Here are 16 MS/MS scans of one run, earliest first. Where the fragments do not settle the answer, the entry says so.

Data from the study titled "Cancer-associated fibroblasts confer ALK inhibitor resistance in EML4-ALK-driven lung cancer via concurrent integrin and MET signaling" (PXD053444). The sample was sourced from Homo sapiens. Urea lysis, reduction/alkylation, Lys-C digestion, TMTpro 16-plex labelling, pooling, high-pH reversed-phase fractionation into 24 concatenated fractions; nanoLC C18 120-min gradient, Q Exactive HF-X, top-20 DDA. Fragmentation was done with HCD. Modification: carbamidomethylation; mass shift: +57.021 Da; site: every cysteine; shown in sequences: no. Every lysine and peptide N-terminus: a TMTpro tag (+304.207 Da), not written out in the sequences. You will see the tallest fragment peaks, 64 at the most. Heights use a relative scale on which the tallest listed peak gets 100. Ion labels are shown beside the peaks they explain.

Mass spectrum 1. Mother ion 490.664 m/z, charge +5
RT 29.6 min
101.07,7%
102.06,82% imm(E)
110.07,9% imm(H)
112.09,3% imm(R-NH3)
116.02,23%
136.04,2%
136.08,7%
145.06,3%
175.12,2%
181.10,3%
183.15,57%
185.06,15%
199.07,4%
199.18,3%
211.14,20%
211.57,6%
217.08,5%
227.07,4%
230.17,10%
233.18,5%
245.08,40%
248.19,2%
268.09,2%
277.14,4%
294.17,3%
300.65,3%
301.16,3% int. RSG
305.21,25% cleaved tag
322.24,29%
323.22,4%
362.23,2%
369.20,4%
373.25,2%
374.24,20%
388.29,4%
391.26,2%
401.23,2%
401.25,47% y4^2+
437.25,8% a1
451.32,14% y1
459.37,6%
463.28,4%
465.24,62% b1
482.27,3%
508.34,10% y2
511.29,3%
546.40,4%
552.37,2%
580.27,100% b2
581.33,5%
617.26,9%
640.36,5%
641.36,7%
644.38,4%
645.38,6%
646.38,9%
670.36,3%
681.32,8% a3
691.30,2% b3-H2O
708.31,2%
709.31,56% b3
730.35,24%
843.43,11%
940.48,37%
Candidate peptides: {"CDEPILSNRSGDHRGK": "good, 90%"}
Explained intensity: 49%
Bond coverage: 6 of 15
Residues whose order the peaks leave open: P4-D12, H13-R14

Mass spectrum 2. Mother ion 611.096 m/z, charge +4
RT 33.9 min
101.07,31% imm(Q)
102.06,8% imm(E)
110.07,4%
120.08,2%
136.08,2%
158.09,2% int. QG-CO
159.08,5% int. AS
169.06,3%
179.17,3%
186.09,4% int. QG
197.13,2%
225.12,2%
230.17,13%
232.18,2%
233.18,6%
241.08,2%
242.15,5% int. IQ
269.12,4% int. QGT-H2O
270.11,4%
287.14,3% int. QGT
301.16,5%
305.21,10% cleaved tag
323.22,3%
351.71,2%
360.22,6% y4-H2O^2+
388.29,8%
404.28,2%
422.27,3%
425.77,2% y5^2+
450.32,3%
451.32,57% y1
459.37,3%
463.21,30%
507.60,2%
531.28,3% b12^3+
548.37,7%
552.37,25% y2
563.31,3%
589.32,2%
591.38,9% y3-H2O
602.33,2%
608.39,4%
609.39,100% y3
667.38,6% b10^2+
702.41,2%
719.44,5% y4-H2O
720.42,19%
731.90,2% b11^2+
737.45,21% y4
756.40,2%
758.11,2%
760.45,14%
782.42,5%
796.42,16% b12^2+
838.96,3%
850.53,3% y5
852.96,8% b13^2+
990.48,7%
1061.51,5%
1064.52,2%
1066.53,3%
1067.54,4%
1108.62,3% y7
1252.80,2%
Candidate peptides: {"ASRTARIASDEEIQGTK": "firm, 99%"}
Explained intensity: 64%
Bond coverage: 7 of 16
Residues whose order the peaks leave open: A1-D10

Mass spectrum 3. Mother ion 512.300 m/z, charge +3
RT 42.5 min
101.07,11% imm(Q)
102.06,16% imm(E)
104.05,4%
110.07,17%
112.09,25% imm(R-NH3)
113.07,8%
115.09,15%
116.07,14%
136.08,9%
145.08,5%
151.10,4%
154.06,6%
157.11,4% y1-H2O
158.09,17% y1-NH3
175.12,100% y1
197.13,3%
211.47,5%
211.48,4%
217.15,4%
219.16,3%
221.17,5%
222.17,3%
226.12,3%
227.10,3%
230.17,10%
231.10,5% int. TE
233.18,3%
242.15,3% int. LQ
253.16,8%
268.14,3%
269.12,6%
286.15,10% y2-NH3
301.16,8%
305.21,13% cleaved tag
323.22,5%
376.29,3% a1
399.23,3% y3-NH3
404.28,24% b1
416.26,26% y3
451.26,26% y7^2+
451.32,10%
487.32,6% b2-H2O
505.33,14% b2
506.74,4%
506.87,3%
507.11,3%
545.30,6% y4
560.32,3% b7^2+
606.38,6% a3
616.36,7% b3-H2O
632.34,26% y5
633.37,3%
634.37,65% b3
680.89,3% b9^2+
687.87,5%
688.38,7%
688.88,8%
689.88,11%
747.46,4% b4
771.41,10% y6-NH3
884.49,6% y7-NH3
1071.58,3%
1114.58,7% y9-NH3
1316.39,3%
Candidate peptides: {"VTELRSELQR": "firm, 99%"}
Explained intensity: 67%
Bond coverage: 8 of 9
Residues whose order the peaks leave open: L8-Q9

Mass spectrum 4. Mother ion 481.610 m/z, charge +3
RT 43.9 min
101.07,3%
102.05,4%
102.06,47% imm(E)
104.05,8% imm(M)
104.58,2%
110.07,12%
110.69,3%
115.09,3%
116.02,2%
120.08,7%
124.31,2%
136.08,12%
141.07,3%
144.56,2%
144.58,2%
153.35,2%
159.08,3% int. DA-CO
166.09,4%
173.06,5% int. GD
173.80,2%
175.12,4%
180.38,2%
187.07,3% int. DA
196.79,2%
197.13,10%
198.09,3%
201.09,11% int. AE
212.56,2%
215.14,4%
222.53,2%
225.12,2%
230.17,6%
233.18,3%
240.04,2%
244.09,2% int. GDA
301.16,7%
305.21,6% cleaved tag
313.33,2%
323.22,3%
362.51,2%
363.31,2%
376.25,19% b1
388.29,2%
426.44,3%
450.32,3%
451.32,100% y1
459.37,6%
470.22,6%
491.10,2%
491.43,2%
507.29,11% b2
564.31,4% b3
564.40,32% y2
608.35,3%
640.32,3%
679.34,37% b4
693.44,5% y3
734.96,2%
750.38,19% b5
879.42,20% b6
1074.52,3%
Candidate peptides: {"AMGDAEIK": "firm, 99%"}
Explained intensity: 68%
Bond coverage: 7 of 7
Residues whose order the peaks leave open: none

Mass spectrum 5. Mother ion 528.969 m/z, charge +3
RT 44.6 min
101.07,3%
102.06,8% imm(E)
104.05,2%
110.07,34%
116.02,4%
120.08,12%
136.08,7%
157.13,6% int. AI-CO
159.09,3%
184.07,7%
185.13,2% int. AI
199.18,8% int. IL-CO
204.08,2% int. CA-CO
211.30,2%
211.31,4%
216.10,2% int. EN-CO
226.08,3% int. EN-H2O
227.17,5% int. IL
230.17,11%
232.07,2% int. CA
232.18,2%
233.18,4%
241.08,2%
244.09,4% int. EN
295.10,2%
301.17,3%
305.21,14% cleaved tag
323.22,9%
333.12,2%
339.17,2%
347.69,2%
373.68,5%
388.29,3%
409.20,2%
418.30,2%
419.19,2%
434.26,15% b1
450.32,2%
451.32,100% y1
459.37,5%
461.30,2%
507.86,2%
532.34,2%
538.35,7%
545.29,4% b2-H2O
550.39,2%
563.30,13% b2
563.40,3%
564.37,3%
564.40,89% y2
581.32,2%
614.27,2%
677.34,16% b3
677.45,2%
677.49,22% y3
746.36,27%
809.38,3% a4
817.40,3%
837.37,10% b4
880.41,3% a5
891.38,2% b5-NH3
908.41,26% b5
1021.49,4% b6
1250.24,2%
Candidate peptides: {"EENCAILK": "firm, 99%"}
Explained intensity: 65%
Bond coverage: 7 of 7
Residues whose order the peaks leave open: none

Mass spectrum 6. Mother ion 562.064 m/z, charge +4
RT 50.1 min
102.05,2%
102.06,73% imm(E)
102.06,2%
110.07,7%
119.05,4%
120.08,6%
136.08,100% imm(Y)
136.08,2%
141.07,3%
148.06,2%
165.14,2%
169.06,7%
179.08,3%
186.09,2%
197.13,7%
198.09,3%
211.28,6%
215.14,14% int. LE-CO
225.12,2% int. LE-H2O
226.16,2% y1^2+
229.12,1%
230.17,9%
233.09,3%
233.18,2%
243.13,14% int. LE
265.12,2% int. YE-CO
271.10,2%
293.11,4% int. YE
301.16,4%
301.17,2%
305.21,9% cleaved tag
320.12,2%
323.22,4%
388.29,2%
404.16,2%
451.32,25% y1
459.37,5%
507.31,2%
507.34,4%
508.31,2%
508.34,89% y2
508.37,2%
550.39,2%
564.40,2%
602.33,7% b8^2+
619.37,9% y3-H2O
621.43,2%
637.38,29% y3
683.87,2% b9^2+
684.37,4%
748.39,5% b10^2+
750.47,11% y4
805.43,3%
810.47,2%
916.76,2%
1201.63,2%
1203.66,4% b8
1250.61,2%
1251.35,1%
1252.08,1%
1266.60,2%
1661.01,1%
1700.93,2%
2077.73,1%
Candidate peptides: {"VRALEESNYELEGK": "good, 90%"}
Explained intensity: 75%
Bond coverage: 6 of 13
Residues whose order the peaks leave open: V1-N8

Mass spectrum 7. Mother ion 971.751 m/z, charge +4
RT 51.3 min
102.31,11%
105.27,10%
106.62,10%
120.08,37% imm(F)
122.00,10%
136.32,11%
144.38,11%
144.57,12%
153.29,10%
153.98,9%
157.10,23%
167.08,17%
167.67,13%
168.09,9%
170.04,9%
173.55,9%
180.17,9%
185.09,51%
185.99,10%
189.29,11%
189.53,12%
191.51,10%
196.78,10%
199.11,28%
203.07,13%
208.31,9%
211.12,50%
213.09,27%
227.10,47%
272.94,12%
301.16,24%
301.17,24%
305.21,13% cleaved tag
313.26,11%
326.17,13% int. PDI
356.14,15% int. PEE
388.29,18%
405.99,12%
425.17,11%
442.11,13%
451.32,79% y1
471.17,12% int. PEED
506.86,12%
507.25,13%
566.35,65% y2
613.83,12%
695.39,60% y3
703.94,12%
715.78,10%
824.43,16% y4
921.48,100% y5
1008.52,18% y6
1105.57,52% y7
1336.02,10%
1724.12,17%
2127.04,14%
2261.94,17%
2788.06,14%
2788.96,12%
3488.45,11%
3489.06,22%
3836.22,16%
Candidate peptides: {"ATGRRPPSQSLTSSSLSSPDIFDSPSPEEDK": "tentative, 60%"}

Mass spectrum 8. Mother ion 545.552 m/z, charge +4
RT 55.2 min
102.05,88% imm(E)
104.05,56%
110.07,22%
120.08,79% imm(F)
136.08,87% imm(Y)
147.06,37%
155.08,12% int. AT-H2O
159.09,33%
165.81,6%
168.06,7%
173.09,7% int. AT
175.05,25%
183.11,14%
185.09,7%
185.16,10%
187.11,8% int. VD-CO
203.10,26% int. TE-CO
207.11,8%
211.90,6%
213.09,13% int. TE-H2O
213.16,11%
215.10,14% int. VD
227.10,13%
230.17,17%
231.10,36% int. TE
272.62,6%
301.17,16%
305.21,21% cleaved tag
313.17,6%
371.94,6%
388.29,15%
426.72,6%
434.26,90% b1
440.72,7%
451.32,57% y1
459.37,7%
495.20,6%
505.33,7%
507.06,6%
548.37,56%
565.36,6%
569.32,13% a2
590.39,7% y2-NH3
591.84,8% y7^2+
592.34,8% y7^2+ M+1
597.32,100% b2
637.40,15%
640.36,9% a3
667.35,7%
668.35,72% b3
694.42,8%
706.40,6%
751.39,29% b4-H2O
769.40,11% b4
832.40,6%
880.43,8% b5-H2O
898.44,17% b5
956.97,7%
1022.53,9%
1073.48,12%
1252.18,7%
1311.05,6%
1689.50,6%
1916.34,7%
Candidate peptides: {"EYATEVDVDFVRK": "firm, 99%"}
Explained intensity: 61%
Bond coverage: 7 of 12
Residues whose order the peaks leave open: D7-R12

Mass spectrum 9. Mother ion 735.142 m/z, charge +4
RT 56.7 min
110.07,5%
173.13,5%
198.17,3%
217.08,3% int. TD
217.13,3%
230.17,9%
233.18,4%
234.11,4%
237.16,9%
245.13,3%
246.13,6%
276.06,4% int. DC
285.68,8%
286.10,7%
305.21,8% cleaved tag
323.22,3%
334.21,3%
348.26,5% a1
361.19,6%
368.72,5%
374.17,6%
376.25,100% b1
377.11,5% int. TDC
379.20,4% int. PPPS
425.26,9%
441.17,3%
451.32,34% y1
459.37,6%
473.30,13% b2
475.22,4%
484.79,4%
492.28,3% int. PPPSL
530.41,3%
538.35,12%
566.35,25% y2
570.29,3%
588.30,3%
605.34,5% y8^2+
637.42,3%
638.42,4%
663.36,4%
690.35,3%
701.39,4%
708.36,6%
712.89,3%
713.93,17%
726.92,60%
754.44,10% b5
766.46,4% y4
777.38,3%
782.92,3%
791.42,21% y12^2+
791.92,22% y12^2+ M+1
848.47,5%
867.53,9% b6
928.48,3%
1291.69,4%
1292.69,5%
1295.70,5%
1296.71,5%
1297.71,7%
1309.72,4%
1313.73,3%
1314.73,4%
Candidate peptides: {"APPPSLTDCIGTVDSRAESIDK": "good, 90%"}
Explained intensity: 48%
Bond coverage: 9 of 21
Residues whose order the peaks leave open: P3-S5, T7-I10, G11-D14, S15-E18, S19-I20

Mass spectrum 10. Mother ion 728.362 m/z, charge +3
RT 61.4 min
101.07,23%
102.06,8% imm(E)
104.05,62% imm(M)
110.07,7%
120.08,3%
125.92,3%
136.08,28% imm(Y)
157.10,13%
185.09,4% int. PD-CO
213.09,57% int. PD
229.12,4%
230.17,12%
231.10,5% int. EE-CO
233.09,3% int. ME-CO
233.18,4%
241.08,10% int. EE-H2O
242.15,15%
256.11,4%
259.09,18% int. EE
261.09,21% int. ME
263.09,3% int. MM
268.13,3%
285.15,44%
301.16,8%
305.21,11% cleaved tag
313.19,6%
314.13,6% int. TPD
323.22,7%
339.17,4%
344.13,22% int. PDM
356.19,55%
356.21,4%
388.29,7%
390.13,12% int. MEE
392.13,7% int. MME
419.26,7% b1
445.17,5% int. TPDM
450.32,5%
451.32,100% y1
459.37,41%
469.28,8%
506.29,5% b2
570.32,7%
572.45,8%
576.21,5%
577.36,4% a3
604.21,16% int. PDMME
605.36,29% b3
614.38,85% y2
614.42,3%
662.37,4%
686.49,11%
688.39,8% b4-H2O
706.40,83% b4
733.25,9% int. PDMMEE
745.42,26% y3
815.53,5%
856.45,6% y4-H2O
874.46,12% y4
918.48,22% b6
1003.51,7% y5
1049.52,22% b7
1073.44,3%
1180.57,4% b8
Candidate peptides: {"NSVTPDMMEEMYK": "firm, 99%"}
Explained intensity: 69%
Bond coverage: 11 of 12
Residues whose order the peaks leave open: P5-D6

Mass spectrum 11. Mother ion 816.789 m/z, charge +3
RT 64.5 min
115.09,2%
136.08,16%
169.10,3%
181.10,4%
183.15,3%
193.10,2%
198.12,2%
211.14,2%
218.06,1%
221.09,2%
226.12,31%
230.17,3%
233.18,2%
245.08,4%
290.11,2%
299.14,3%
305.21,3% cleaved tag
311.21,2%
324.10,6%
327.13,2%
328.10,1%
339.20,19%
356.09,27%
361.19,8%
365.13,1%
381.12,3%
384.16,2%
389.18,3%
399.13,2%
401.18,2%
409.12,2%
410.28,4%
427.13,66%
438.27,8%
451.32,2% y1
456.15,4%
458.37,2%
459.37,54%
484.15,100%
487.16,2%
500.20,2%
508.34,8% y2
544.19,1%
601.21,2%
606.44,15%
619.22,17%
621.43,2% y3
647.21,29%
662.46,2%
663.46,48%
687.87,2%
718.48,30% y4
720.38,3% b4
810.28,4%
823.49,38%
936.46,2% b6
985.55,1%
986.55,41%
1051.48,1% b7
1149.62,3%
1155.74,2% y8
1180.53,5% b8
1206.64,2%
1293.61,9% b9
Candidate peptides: {"ATNESEDEIPQLVPIGK": "good, 90%"}
Explained intensity: 10%
Bond coverage: 9 of 16
Residues whose order the peaks leave open: A1-E4, S5-E6, P10-V13

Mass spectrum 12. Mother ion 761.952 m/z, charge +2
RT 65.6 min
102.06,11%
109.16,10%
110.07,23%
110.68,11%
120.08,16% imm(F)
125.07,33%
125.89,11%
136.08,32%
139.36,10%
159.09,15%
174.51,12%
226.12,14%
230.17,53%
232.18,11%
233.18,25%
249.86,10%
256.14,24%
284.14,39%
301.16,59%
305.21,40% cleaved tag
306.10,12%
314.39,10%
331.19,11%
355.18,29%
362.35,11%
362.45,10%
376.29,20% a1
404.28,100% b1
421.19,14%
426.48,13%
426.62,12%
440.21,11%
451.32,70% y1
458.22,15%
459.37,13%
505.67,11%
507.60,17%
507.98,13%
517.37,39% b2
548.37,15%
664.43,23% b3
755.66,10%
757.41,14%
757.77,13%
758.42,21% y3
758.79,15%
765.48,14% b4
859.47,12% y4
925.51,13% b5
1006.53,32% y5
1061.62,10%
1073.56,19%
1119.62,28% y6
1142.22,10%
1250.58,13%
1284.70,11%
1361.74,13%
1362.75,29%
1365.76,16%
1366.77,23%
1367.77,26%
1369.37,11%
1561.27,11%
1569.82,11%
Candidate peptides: {"VLFTCFK": "firm, 99%"}
Explained intensity: 33%
Bond coverage: 6 of 6
Residues whose order the peaks leave open: none

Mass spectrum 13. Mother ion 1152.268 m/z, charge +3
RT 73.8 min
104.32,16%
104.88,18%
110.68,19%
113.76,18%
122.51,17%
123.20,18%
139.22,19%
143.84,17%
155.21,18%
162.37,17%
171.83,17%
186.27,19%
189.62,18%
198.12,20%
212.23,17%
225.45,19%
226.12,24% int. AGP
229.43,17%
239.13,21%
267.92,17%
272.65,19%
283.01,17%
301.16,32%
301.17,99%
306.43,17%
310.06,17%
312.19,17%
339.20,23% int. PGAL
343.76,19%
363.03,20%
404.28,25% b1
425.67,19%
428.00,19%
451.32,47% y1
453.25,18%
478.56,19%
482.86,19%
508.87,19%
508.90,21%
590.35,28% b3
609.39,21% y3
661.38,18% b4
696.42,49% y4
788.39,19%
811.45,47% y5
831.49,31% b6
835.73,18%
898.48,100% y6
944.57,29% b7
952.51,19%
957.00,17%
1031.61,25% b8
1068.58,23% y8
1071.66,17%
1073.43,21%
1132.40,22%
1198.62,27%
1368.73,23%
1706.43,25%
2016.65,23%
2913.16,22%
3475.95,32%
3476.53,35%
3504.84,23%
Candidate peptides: {"VGEAGLLSVDCSEAGPGALGLEAVSDSGTK": "good, 90%"}
Explained intensity: 31%
Bond coverage: 12 of 29
Residues whose order the peaks leave open: G2-E3, G5-L6, V9-E22, A23-V24, G28-T29

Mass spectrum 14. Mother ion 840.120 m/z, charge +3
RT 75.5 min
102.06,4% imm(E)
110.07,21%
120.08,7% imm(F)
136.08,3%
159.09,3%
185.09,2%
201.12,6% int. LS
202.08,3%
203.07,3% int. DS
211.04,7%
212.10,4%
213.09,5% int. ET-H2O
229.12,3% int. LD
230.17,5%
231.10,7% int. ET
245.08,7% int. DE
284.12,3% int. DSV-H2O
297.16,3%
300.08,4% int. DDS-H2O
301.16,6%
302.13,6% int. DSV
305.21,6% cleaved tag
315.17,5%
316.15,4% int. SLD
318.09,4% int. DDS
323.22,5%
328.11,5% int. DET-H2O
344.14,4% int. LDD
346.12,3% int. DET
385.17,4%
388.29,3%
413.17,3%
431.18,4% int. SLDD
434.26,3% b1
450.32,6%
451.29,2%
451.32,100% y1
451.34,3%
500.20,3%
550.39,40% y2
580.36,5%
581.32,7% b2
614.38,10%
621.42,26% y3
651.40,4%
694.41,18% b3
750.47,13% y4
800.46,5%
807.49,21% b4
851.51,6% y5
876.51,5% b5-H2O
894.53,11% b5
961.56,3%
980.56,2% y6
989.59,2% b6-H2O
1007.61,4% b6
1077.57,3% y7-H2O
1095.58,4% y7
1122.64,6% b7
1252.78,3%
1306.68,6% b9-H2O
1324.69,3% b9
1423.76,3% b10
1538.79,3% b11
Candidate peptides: {"EFLLSLDDSVDETEAVK": "firm, 99%"}
Explained intensity: 75%
Bond coverage: 15 of 16
Residues whose order the peaks leave open: D8-S9

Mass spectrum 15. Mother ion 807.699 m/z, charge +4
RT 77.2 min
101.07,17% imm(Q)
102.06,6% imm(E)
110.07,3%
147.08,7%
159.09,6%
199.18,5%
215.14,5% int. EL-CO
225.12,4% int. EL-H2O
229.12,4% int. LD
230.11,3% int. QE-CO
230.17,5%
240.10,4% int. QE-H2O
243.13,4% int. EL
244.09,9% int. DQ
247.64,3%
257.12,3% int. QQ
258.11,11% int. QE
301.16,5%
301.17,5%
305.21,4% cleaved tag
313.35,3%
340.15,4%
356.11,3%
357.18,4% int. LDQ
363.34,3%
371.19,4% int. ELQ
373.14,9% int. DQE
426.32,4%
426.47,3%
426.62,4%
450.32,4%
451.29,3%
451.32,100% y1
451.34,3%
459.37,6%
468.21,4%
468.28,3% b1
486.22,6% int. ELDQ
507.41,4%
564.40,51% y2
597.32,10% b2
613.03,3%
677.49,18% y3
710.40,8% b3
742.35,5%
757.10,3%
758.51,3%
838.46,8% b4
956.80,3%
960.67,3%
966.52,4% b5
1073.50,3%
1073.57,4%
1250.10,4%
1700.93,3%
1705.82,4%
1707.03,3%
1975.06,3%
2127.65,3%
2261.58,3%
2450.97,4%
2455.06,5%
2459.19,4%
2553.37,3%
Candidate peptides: {"YELQQLEGSSDRILELDQELIK": "good, 90%"}
Explained intensity: 66%
Bond coverage: 8 of 21
Residues whose order the peaks leave open: L6-E19

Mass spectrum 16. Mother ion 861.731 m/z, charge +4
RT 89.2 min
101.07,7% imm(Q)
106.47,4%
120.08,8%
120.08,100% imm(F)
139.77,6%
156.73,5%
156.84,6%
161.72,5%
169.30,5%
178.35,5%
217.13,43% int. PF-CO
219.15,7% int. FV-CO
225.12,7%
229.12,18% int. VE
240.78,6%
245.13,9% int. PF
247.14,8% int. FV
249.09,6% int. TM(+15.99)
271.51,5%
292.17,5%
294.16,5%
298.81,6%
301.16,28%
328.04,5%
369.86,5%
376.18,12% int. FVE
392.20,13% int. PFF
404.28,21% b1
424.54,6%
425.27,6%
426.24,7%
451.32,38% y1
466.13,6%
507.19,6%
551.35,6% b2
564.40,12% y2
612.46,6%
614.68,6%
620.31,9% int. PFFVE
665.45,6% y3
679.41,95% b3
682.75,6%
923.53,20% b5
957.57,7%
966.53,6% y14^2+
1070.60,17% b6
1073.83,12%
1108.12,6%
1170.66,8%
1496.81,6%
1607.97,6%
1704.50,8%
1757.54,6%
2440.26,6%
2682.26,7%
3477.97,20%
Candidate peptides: {"VFQPFFVELTM(+15.99)PYSVIRGEAFTLK": "good, 90%"}
Explained intensity: 64%
Bond coverage: 9 of 23
Residues whose order the peaks leave open: P4-F5, V7-T10, M11-F21